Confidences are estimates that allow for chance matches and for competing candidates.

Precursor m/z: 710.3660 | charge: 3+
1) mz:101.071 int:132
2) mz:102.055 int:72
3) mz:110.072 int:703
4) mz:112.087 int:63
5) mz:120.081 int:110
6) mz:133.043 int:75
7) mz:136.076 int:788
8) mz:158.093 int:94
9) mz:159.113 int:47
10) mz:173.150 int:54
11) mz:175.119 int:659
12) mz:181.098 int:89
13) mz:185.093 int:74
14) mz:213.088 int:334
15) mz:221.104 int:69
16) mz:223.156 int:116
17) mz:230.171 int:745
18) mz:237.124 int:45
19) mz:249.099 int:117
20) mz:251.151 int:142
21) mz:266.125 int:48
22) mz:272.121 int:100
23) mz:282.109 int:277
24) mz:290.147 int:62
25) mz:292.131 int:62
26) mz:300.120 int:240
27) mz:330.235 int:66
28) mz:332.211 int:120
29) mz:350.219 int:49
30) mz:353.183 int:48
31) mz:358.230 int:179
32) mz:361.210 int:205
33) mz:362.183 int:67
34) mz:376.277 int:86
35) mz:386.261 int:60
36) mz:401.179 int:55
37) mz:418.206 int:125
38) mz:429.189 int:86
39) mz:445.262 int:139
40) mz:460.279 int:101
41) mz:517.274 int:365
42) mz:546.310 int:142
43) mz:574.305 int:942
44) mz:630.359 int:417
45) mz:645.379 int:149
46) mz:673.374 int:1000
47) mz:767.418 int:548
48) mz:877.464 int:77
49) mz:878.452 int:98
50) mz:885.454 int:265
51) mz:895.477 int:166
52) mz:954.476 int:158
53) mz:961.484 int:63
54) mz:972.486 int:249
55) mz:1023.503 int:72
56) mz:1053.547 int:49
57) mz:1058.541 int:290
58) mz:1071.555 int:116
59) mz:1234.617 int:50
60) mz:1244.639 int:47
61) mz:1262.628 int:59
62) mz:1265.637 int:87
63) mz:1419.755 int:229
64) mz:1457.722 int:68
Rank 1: (+229.16)-QSEVPDSVYQHLVQDR
How sure: 99%
Other candidates: -
Mods: a TMT 6/10/11-plex tag on the N-terminus | Chemical formula: C89[13C]4H146N25[15N]O31 | Mass error: +0.5 ppm | From protein: Arginine-glutamic acid dipeptide repeats protein (RERE, Q9P2R6) | Measured neutral mass: 2128.076 Da
Identified fragments: 673.374 = b4; 574.305 = b3; 136.076 = immonium Y; 230.171 = tag ion; 110.072 = immonium H; 175.119 = y1; 767.418 = y6; 630.359 = y5; 517.274 = y4; 213.088 = PD internal; 1058.541 = y8; 282.109 = PDS-18 internal; 885.454 = b6; 972.486 = b7; 300.120 = PDS internal; 358.230 = b1; 895.477 = y7; 954.476 = b7-18; 645.379 = a4; 546.310 = a3; 251.151 = HL internal; 445.262 = b2; 101.071 = immonium Q; 418.206 = y3; 1071.555 = b8; 223.156 = HL-28 internal; 878.452 = y7-17; 158.093 = y1-17; 429.189 = YQH internal; 877.464 = y7-18; 185.093 = PD-28 internal; 102.055 = immonium E; 330.235 = a1; 112.087 = immonium R-17; 292.131 = YQ internal; 290.147 = y2; 401.179 = y3-17; 1234.617 = b9; 1053.547 = b8-18; 350.219 = HLV internal; 266.125 = QH internal; 1244.639 = y10

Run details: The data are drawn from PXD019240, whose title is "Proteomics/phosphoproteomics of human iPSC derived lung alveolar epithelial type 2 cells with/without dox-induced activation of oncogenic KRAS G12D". Sampled organism(s): Homo sapiens. Sample details: strain: iPSC line with NKX2-1 GFP and SFTPC tdTomato reporters; material: iPSC-derived alveolar epithelial type 2 cells; genotype: doxycycline-inducible KRAS G12D in AAVS1; extract: whole proteome; tmt mix: doxycycline vs vehicle. The protease here was trypsin. Source instrument: Q Exactive HF-X. The peak lists were processed by MaxQuant, which moves fragments of known charge to their 1+ m/z.